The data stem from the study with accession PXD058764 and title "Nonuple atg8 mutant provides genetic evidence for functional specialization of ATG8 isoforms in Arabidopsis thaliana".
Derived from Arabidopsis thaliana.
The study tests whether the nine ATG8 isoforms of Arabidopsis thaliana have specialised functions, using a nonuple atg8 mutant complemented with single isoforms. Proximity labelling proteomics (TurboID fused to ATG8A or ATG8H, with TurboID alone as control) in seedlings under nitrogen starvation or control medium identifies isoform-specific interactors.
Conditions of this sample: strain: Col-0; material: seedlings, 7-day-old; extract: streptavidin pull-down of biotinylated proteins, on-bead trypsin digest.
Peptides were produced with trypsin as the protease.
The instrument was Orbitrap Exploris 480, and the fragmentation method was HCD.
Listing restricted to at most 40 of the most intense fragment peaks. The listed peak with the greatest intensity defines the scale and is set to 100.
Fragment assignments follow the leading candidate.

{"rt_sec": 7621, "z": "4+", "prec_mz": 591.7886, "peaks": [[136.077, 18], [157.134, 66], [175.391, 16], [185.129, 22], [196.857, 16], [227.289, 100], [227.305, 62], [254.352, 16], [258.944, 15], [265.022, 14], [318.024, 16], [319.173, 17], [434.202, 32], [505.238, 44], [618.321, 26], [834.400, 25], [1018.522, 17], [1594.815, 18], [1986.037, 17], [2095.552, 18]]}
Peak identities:
m/z 136.077: immonium Y
m/z 157.134: a2
m/z 185.129: b2
m/z 319.173: y3
m/z 434.202: y4
m/z 505.238: y5
m/z 618.321: y6
m/z 834.400: y8
m/z 1018.522: y10
Call: AIPDPFYGLENEAITDIADSGR
Conf.: 90%
Chemical formula: C104H158N26O37
Mass error: -1.2 ppm
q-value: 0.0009
Precursor neutral mass: 2363.125 Da
Residues whose order the peaks leave open: A1-I2, P3-E12, A13-I14, T15-D16, S20-R22